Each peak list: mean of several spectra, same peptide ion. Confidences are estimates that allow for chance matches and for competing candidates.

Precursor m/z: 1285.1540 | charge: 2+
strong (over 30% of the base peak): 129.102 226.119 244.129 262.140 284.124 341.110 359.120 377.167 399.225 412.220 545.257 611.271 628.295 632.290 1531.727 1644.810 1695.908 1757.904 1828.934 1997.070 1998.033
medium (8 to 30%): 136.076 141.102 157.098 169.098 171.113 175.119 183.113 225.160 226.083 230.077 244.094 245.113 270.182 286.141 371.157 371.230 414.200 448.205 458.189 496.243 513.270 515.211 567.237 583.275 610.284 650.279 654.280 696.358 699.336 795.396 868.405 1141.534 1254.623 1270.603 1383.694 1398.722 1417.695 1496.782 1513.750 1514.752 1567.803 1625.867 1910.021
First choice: LGVENDIALLNYLSSVTLSPADKD with a sodium ion in place of a proton (+21.982 Da) (unlocalised) (99%)
Protein match: Transcriptional regulatory protein RcsB (rcsB, P0DMC7)
Position in protein: 193-216
Peaks accounted for: y(2) (262.140); y(5) (567.237); y(6) (654.280); y(8) (868.405); y(11) (1141.534); y(12) (1254.623); y(13) (1417.695); y(14) (1531.727); y(15) (1644.810); y(16) (1757.904); y(17) (1828.934); b(2) (171.113); b(3) (270.182); b(4) (399.225); b(5) (513.270); b(6) (628.295); y(2)-H2O (244.129); y(2)-NH3 (245.113); b(5)-NH3 (496.243); b(6)-H2O (610.284); b(6)-NH3 (611.271); b(8)-NH3 (795.396); a(4) (371.230); int. GV-CO (129.102); int. PA-CO (141.102); int. GV (157.098); int. PA (169.098); int. EN-H2O (226.083); int. ND (230.077); int. EN (244.094); int. GVE (286.141); int. END-H2O (341.110); int. END (359.120); int. NDIA (414.200); int. VEND (458.189); imm Y (136.076)

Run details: Organism of origin: Escherichia coli. Frag. method: HCD.